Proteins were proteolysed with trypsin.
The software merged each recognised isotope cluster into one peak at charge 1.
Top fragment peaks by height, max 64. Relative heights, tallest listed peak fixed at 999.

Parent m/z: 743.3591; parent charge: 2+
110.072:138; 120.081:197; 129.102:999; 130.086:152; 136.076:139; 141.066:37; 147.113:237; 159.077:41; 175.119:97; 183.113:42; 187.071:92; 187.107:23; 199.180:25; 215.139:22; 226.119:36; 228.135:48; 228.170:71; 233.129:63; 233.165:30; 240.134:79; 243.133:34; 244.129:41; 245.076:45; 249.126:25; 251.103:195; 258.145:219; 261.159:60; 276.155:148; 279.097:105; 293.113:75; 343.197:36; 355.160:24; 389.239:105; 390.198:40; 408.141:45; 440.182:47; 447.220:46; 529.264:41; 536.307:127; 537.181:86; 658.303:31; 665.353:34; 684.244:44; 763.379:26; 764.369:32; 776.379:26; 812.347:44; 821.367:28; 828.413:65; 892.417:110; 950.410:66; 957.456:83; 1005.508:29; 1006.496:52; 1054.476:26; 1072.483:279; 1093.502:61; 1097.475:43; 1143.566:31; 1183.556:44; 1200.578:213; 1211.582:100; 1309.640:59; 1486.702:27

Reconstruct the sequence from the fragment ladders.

Charge 2+ and m/z 743.3591 put the neutral mass of the precursor at 1484.704 Da.

y series (read from the C-terminus; start 19.018, water plus a proton):
y1 147.113: +128.095 = K
y2 276.155: +129.042 = E
y3 389.239: +113.084 = L/I
y4 536.307: +147.068 = F
y5 665.353: +129.046 = E
y6 828.413: +163.060 = Y
y7 957.456: +129.043 = E
y8 1072.483: +115.027 = D
y9 1200.578: +128.095 = K
Spacing between the final y ion and MH+: 285.13 = a gap (could be E + R, or V + W, in either order)

b series, N-terminal residue first, counted from a proton (1.007):
b? 187.071: +186.064 = a gap (could be W, or A + D, or E + G, in either order)
b? 529.264: +342.193 = a gap (could be R + W, in either order)
b? 658.303: +129.039 = E
b? 821.367: +163.064 = Y
b? 950.410: +129.043 = E
b? 1097.475: +147.065 = F
Gap between the last b ion and the whole peptide (MH+, less water): 370.23 = a gap of unknown composition

Joining the ladders at b 187.071 and y 1200.578: 99.07 = V

Sequence with mass gaps: [186.064]VKDEYEFLEK. Any L could be I.

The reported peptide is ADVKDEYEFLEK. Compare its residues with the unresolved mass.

Gap 186.064 -> AD (186.064)
Total: 1484.703 Da calculated, 1484.704 Da from the precursor.

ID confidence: very strong, 99%
Annotation: immonium F = 120.081 | y1-H2O = 129.102 | y1-NH3 = 130.086 | immonium Y = 136.076 | y1 = 147.113 | a2 = 159.077 | b2 = 187.071 | int(LE-CO) = 215.139 | int(VK) = 228.170 | int(FL-CO) = 233.165 | int(LE) = 243.133 | int(KD) = 244.129 | int(DE) = 245.076 | a3 = 258.145 | int(FL) = 261.159 | y2 = 276.155 | int(EY) = 293.113 | int(DVK) = 343.197 | y3 = 389.239 | int(DEY) = 408.141 | int(YEF) = 440.182 | b5 = 529.264 | y4 = 536.307 | int(DEYE) = 537.181 | b6 = 658.303 | y5 = 665.353 | b7 = 821.367 | y6 = 828.413 | b8 = 950.410 | y7 = 957.456 | y8-H2O = 1054.476 | y8 = 1072.483 | b9 = 1097.475 | y9-NH3 = 1183.556 | y9 = 1200.578